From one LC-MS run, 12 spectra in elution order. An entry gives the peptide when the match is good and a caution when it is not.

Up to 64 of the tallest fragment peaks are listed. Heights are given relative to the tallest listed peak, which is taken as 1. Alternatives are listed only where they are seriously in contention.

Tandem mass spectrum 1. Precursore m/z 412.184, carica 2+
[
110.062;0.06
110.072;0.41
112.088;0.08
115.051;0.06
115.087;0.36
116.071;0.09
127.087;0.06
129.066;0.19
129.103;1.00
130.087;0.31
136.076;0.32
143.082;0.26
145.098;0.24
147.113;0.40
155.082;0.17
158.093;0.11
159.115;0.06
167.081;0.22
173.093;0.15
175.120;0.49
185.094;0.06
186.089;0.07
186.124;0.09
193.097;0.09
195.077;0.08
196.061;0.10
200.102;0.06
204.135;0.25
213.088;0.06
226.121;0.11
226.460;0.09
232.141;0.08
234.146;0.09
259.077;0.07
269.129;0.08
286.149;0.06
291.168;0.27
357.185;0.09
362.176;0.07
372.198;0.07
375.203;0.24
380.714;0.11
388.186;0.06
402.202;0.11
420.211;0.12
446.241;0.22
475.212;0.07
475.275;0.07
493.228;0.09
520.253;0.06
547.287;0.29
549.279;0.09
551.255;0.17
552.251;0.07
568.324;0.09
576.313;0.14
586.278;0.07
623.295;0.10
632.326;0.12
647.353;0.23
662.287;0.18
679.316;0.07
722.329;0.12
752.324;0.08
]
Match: AGGYSS(-18.01)DGK, probability 40%; alternatively AGGYSSD(-18.01)GK, probability 40%; alternatively AGGYS(-18.01)SDGK, probability 10%
The fragments leave the site open.
Assigned peaks (best match):
| m/z | ion |
|---|---|
| 147.113 | y1 |
| 204.135 | y2 |
| 388.186 | y4 |
| 475.212 | y5 |
| 752.324 | y8 |
| 129.066 | b2 |
| 186.089 | b3 |
| 129.103 | y1-H2O |
| 130.087 | y1-NH3 |
| 186.124 | y2-H2O |
| 158.093 | a3 |
| 136.076 | imm. Y |

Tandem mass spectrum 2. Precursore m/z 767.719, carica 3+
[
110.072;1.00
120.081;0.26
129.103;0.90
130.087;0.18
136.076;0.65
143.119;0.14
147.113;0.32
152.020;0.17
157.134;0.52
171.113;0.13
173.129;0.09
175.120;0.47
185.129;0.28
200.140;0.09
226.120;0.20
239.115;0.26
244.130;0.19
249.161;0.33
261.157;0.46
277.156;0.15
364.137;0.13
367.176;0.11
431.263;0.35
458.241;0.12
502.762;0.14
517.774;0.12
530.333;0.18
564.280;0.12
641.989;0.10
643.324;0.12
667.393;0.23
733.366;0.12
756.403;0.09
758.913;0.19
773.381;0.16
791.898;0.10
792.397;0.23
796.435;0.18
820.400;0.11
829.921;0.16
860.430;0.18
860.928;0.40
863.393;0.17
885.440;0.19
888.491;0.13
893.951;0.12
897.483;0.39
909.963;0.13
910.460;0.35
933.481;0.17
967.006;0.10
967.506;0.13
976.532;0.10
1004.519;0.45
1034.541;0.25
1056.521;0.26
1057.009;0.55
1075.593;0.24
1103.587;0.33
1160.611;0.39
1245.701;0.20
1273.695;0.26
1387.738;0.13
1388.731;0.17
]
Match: YLTHQIFNSYHTEHELLR, probability 99%
Elemental formula: C105H153N29O30
Monoisotopic mass: 2300.1338 Da
Peptide ends: one end was not made by the enzyme
Residues the ladder does not order: Y1-L2, F7-Y10, E15-L17
Assigned peaks:
| m/z | ion |
|---|---|
| 175.120 | y1 |
| 530.333 | y4 |
| 667.393 | y5 |
| 796.435 | y6 |
| 897.483 | y7 |
| 1034.541 | y8 |
| 517.774 | y8++ |
| 773.381 | y12++ |
| 829.921 | y13++ |
| 893.951 | y14++ |
| 641.989 | y15+++ |
| 277.156 | b2 |
| 643.324 | b5 |
| 756.403 | b6 |
| 885.440 | y14-NH3++ |
| 249.161 | a2 |
| 367.176 | int(THQ) |
| 110.072 | imm. H |
| 120.081 | imm. F |
| 136.076 | imm. Y |

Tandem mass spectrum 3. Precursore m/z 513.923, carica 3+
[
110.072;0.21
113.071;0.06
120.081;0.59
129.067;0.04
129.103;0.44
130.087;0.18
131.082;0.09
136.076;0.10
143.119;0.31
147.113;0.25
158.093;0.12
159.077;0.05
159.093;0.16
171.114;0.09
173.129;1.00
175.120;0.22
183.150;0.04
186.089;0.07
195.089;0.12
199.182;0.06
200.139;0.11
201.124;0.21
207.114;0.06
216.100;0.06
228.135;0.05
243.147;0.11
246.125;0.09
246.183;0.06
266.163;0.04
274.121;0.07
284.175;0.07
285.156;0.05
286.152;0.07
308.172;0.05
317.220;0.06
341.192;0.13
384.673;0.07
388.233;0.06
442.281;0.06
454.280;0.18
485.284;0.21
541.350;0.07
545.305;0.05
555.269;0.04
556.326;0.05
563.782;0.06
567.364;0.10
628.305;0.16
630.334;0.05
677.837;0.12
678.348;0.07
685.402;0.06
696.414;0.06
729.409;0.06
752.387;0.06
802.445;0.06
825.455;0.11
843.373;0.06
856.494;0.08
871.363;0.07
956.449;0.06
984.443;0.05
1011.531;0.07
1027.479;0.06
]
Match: NAVFGDSSALAPGGVR with a sodium ion in place of a proton (+21.982 Da); the site is not settled, probability 40%; alternatively something else, probability 60%
Assigned peaks:
| m/z | ion |
|---|---|
| 175.120 | y1 |
| 388.233 | y4 |
| 485.284 | y5 |
| 243.147 | y5++ |
| 556.326 | y6 |
| 628.305 | y13++ |
| 677.837 | y14++ |
| 186.089 | b2 |
| 285.156 | b3 |
| 871.363 | b9 |
| 984.443 | b10 |
| 158.093 | a2 |
| 956.449 | a10 |
| 120.081 | imm. F |

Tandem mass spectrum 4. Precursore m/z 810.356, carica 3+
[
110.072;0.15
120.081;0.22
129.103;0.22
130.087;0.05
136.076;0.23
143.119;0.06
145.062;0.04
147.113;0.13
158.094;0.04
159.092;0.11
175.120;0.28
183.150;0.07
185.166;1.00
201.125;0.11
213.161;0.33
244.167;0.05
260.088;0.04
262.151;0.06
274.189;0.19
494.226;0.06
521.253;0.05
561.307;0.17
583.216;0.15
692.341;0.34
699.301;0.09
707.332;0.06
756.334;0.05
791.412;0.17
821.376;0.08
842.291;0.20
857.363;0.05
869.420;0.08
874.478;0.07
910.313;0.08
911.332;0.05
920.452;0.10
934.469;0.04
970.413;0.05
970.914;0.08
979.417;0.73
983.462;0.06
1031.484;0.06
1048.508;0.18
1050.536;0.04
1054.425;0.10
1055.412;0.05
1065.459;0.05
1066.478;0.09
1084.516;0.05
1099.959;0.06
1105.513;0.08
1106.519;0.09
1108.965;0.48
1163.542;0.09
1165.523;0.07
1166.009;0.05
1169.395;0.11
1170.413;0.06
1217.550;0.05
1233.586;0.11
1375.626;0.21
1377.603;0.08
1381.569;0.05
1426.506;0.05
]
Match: VISGDPFNSDPDDQEVMSAEVR with a sodium ion in place of a proton (+21.982 Da); the site is not settled, probability 90%
Assigned peaks:
| m/z | ion |
|---|---|
| 175.120 | y1 |
| 274.189 | y2 |
| 561.307 | y5 |
| 692.341 | y6 |
| 791.412 | y7 |
| 920.452 | y8 |
| 1048.508 | y9 |
| 1163.542 | y10 |
| 1375.626 | y12 |
| 857.363 | y15++ |
| 979.417 | y17++ |
| 1065.459 | y19++ |
| 1108.965 | y20++ |
| 213.161 | b2 |
| 1381.569 | b13 |
| 158.094 | y1-NH3 |
| 1031.484 | y9-NH3 |
| 970.413 | y17-H2O++ |
| 970.914 | y17-NH3++ |
| 1099.959 | y20-H2O++ |
| 185.166 | a2 |
| 145.062 | int(SG) |
| 201.125 | int(IS) |
| 260.088 | int(SGD) |
| 583.216 | int(PFNSD(+21.98)) |
| 120.081 | imm. F |

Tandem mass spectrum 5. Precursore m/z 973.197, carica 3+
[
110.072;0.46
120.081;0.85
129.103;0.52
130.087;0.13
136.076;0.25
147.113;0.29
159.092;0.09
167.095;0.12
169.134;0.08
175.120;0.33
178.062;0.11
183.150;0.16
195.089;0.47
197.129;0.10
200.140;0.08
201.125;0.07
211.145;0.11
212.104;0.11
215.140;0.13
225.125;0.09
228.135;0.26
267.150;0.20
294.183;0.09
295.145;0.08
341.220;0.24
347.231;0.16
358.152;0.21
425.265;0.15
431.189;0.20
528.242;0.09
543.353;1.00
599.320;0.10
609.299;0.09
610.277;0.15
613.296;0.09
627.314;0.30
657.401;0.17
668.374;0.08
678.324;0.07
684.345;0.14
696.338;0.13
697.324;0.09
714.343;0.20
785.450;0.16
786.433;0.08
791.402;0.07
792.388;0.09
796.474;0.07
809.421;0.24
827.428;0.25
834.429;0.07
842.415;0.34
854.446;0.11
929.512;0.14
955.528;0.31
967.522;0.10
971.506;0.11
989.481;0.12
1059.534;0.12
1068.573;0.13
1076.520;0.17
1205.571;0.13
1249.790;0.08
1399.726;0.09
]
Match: LNLLKPISIEQPNGPSFTIEDNHIVK picked at isotope +1, probability 65%; alternatively LNLLKPISIEQPN(+0.98)GPSFTIEDNHIVK, probability 15%; alternatively LNLLKPISIEQ(+0.98)PNGPSFTIEDNHIVK, probability 10%
The extra dalton could be deamidation or an isotope peak.
Assigned peaks (best match):
| m/z | ion |
|---|---|
| 147.113 | y1 |
| 854.446 | y7 |
| 967.522 | y8 |
| 1068.573 | y9 |
| 1399.726 | y12 |
| 834.429 | y15++ |
| 228.135 | b2 |
| 341.220 | b3 |
| 129.103 | y1-H2O |
| 130.087 | y1-NH3 |
| 599.320 | y10-H2O++ |
| 200.140 | a2 |
| 110.072 | imm. H |
| 120.081 | imm. F |

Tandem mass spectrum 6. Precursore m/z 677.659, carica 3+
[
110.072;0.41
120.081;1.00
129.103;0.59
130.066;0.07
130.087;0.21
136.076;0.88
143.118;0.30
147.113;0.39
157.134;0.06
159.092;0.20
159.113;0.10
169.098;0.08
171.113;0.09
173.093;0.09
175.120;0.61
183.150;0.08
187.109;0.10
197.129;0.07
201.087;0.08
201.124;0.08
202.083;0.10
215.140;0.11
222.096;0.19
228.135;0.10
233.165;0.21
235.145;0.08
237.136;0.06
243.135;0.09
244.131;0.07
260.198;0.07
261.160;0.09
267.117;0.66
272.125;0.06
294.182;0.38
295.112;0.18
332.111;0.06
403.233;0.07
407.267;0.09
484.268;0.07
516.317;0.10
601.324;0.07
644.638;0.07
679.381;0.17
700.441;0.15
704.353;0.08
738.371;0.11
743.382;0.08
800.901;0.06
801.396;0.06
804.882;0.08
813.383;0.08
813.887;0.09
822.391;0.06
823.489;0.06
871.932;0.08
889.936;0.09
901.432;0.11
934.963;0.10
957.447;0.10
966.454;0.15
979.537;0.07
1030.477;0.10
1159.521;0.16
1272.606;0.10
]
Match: VSEDDKLVEYDALLLDR + a calcium ion in place of two protons (+37.947 Da) (site open), probability 90%
Assigned peaks:
| m/z | ion |
|---|---|
| 175.120 | y1 |
| 403.233 | y3 |
| 516.317 | y4 |
| 700.441 | y6 |
| 743.382 | y12++ |
| 800.901 | y13++ |
| 966.454 | y16++ |
| 644.638 | y16+++ |
| 187.109 | b2 |
| 957.447 | y16-H2O++ |
| 169.098 | b2-H2O |
| 159.113 | a2 |
| 332.111 | int(SED) |
| 136.076 | imm. Y |
| 801.396 | y13++ isotope |

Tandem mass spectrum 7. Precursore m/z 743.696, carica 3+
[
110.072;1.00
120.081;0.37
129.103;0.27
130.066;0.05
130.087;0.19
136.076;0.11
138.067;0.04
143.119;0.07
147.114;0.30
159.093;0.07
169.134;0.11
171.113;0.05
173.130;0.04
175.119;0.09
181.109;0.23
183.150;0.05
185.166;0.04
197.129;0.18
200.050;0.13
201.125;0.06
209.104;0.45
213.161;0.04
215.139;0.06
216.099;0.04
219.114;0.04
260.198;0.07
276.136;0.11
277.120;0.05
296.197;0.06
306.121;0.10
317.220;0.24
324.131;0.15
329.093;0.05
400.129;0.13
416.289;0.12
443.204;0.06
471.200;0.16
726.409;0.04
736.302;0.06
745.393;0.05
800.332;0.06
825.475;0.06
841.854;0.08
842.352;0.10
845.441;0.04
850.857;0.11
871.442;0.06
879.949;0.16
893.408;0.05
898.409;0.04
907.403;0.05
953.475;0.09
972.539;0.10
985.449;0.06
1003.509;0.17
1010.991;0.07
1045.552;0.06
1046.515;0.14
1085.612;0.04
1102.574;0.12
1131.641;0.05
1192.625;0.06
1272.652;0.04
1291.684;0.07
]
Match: not identified

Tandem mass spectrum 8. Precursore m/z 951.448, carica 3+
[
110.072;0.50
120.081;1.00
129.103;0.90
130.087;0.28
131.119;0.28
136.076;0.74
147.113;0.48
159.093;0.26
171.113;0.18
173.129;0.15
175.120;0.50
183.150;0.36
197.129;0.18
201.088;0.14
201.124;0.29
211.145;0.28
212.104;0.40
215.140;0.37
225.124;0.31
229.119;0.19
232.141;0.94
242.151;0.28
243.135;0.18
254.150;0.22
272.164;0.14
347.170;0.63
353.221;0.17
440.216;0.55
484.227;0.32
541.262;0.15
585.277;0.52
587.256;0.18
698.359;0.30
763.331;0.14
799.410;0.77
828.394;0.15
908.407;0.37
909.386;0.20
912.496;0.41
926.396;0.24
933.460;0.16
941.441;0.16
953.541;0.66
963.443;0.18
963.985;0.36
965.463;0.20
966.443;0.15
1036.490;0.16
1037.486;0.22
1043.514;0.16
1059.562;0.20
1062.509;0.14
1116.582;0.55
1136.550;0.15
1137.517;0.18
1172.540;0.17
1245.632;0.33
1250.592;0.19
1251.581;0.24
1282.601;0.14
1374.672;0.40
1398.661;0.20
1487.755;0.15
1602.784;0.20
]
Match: LGTM(+15.99)GEYGTPNIDIEEGFITITHN(+0.98)GR, probability 98%
Elemental formula: C123H190N32O44S
Monoisotopic mass: 2851.3334 Da
Residues the ladder does not order: L1-G2, M4-T9, P10-I12
Assigned peaks:
| m/z | ion |
|---|---|
| 175.120 | y1 |
| 232.141 | y2 |
| 347.170 | y3 |
| 484.227 | y4 |
| 585.277 | y5 |
| 698.359 | y6 |
| 799.410 | y7 |
| 912.496 | y8 |
| 1059.562 | y9 |
| 1116.582 | y10 |
| 1245.632 | y11 |
| 1374.672 | y12 |
| 1487.755 | y13 |
| 1602.784 | y14 |
| 963.985 | y17++ |
| 171.113 | b2 |
| 272.164 | b3 |
| 926.396 | b9 |
| 1250.592 | b12 |
| 1282.601 | y23-NH3++ |
| 254.150 | b3-H2O |
| 541.262 | b6-CH4SO |
| 587.256 | b6-H2O |
| 197.129 | int(IT-H2O) |
| 201.124 | int(ID-CO) |
| 212.104 | int(PN) |
| 215.140 | int(IT) |
| 225.124 | int(IE-H2O) |
| 229.119 | int(ID) |
| 243.135 | int(IE) |
| 440.216 | int(PNID) |
| 110.072 | imm. H |
| 120.081 | imm. F |
| 136.076 | imm. Y |

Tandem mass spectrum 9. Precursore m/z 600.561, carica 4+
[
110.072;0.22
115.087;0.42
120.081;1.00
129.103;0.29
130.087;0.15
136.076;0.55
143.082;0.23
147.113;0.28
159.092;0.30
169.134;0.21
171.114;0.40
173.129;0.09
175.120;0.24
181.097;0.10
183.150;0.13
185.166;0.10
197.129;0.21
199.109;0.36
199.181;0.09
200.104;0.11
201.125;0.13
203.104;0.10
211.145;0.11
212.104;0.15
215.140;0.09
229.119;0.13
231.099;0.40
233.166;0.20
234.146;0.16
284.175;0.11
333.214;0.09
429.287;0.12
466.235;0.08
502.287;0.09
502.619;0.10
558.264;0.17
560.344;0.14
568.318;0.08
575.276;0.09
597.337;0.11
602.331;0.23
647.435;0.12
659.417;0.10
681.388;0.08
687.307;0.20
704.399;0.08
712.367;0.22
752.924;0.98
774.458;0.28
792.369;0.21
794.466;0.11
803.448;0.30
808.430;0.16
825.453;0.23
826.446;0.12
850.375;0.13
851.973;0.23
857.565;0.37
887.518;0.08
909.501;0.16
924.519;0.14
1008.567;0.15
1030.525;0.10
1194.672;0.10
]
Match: AAGASWIQLDEPTLVLDLEAHK with a sodium ion in place of a proton (+21.982 Da); the site is not settled, probability 40%; alternatively something else, probability 60%
Assigned peaks:
| m/z | ion |
|---|---|
| 147.113 | y1 |
| 284.175 | y2 |
| 597.337 | y5 |
| 712.367 | y6 |
| 825.453 | y7 |
| 924.519 | y8 |
| 143.082 | b2 |
| 200.104 | b3 |
| 129.103 | y1-H2O |
| 130.087 | y1-NH3 |
| 808.430 | y7-NH3 |
| 115.087 | a2 |
| 110.072 | imm. H |
| 159.092 | imm. W |

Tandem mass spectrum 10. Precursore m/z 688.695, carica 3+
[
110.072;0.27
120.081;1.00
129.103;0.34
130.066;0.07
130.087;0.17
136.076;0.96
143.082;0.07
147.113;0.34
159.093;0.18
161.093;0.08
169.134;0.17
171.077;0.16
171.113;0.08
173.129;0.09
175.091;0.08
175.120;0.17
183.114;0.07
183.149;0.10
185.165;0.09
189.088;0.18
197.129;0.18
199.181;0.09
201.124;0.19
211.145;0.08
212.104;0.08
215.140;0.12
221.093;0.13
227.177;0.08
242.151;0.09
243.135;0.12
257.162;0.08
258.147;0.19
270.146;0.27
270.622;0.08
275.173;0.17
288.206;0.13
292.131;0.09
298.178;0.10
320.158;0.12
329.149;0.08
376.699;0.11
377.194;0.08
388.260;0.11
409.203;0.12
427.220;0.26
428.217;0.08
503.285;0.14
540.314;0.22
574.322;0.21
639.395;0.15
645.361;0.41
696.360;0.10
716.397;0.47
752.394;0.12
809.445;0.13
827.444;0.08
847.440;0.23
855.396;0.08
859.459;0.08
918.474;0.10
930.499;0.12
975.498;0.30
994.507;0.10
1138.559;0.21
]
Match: unassigned

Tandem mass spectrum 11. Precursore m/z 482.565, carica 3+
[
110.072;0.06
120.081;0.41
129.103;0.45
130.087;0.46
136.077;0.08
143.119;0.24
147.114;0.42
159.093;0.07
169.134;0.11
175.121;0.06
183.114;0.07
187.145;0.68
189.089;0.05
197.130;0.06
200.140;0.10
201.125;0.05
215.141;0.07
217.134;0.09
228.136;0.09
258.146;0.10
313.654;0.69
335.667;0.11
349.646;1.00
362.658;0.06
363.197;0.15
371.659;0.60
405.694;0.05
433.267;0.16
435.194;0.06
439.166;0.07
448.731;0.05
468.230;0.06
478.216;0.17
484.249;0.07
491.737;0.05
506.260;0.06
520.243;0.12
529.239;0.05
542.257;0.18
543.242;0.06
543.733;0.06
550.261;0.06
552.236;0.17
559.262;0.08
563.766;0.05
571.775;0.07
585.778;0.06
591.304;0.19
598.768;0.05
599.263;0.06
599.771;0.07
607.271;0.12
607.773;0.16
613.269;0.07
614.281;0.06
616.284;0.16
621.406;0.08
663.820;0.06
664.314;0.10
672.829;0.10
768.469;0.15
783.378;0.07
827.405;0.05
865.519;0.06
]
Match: TLNLFDILDSEK with a calcium ion in place of two protons (+37.947 Da) (unlocalised), probability 90%
Assigned peaks:
| m/z | ion |
|---|---|
| 147.114 | y1 |
| 478.216 | y4 |
| 591.304 | y5 |
| 559.262 | y9++ |
| 616.284 | y10++ |
| 672.829 | y11++ |
| 215.141 | b2 |
| 129.103 | y1-H2O |
| 130.087 | y1-NH3 |
| 258.146 | y2-H2O |
| 550.261 | y9-H2O++ |
| 607.271 | y10-H2O++ |
| 607.773 | y10-NH3++ |
| 663.820 | y11-H2O++ |
| 664.314 | y11-NH3++ |
| 197.130 | b2-H2O |
| 187.145 | a2 |
| 120.081 | imm. F |

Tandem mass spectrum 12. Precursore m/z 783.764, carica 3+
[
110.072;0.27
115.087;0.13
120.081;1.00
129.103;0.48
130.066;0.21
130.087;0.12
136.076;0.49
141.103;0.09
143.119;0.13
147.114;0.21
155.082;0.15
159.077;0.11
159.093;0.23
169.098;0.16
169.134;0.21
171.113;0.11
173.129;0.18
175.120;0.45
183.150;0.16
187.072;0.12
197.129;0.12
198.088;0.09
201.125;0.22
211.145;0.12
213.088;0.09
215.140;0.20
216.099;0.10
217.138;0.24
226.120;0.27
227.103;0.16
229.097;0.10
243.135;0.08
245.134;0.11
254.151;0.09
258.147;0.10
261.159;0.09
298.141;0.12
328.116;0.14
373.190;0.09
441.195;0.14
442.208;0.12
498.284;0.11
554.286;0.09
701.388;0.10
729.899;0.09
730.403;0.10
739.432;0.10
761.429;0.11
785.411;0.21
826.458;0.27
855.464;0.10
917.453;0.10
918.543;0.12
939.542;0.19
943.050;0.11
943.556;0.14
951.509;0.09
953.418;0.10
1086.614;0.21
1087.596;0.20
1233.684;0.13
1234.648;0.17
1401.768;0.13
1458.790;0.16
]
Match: IMQSIGFLGPAFFLSQLSHVR picked at isotope +1, probability 90%
Elemental formula: C110H170N28O27S
Monoisotopic mass: 2347.2511 Da
Residues the ladder does not order: I1-M2, S4-L8, P10-A11, Q16-L17, S18-V20
Assigned peaks:
| m/z | ion |
|---|---|
| 175.120 | y1 |
| 498.284 | y4 |
| 739.432 | y6 |
| 826.458 | y7 |
| 939.542 | y8 |
| 1086.614 | y9 |
| 1233.684 | y10 |
| 1401.768 | y12 |
| 701.388 | y12++ |
| 1458.790 | y13 |
| 729.899 | y13++ |
| 245.134 | b2 |
| 373.190 | b3 |
| 1087.596 | b20++ |
| 442.208 | b4-H2O |
| 217.138 | a2 |
| 226.120 | int(GPA) |
| 258.147 | int(SIG) |
| 110.072 | imm. H |
| 120.081 | imm. F |
| 730.403 | y13++ isotope |

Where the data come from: Peptides were produced with trypsin as the protease. Acquired with HCD fragmentation.